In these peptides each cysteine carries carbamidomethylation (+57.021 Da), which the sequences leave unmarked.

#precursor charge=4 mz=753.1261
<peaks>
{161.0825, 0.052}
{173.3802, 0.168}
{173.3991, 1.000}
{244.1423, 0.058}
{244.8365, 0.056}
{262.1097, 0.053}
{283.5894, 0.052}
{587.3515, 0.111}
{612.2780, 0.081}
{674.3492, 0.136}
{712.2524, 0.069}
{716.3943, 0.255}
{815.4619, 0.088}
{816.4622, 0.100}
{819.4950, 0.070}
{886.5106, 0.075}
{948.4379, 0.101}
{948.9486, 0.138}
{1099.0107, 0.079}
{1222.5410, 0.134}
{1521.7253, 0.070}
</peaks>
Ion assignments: 587.3515 y5 | 674.3492 b7 | 716.3943 y6 | 815.4619 y7 | 948.4379 b17 2+
Candidates:
1. EGFGALVPDTYRVPYDDVEAVEAEIVR | 60%
Neutral mass: 3008.475 Da

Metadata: Biological source: Ferrimicrobium acidiphilum DSM 19497. Sample details: run type: fraction series; strain: DSM 19497; material: cells; fraction: basic reverse phase fraction 09. Enzymatic digestion was performed using trypsin. MS instrument: Orbitrap Fusion | fragmentation: HCD.